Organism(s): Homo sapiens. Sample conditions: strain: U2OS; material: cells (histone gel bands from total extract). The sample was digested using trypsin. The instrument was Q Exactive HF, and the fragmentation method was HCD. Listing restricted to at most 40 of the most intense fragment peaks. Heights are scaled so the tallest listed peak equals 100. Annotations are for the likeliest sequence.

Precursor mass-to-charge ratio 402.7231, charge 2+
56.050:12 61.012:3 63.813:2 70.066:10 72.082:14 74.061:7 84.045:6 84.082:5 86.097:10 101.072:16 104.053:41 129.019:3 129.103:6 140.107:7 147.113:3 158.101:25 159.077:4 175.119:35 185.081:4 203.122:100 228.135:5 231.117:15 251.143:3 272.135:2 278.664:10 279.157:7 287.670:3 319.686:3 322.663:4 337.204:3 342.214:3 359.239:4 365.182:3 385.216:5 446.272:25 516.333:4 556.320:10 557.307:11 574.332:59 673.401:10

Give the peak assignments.
175.119  y1
359.239  y3
574.332  y5
287.670  y5++
673.401  y6
337.204  y6++
231.117  b2
342.214  y3-NH3
556.320  y5-H2O
557.307  y5-NH3
278.664  y5-H2O++
279.157  y5-NH3++
203.122  a2
72.082  imm. V
84.045  imm. Q-NH3
86.097  imm. L/I
101.072  imm. Q
104.053  imm. M

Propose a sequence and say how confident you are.
MVSQALR (fairly high)